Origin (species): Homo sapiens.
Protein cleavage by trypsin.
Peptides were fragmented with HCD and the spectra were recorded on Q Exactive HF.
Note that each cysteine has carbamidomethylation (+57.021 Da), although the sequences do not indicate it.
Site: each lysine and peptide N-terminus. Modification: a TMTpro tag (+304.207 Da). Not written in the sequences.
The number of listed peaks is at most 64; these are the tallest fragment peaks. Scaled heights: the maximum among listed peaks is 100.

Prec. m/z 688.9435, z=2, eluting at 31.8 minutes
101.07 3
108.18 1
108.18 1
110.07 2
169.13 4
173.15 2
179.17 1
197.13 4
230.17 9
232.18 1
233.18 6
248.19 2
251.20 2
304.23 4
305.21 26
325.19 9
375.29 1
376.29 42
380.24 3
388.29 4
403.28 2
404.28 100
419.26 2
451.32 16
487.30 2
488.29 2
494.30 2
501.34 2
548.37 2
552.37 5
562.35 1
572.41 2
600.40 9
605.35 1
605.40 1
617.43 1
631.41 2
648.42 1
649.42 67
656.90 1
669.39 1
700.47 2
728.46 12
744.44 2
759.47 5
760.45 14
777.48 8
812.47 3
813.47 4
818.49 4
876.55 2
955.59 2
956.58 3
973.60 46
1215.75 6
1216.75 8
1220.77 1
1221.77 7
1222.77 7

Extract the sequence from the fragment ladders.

In neutral form, the 2+ precursor at m/z 688.9435 has a mass of 1375.872 Da.

y ladder from the C-terminus, baseline water + proton = 19.018:
y1 451.32: +432.30 = K(+304.21)
y2 552.37: +101.05 = T
y3 649.42: +97.05 = P
y4 777.48: +128.06 = Q
y5 876.55: +99.07 = V
y6 973.60: +97.05 = P
Last y -> MH+ (whole peptide): 403.28 = V with the terminal +304.21

b series read N-terminus first; origin at a proton (1.007):
b1 404.28: +403.27 = V with the terminal +304.21
b2 501.34: +97.06 = P
b3 600.40: +99.06 = V
b4 728.46: +128.06 = Q
End of the b ladder to MH+ - H2O: 630.41 = a stretch that the mass alone does not identify

Record: peptide VPVQPTK, matched; mass 1375.868 Da, calculated.

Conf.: high, 99%
Marked peaks:
Q immonium 101.07
internal PV-CO 169.13
internal PV 197.13
whole tag 305.21
internal PVQ 325.19
a1 376.29
y4-H2O^2+ 380.24
b1 404.28
y1 451.32
y6^2+ 487.30
b2 501.34
y2 552.37
a3 572.41
b3 600.40
y3-H2O 631.41
y3 649.42
a4 700.47
b4 728.46
y4-H2O 759.47
y4-NH3 760.45
y4 777.48
y5 876.55
y6-H2O 955.59
y6-NH3 956.58
y6 973.60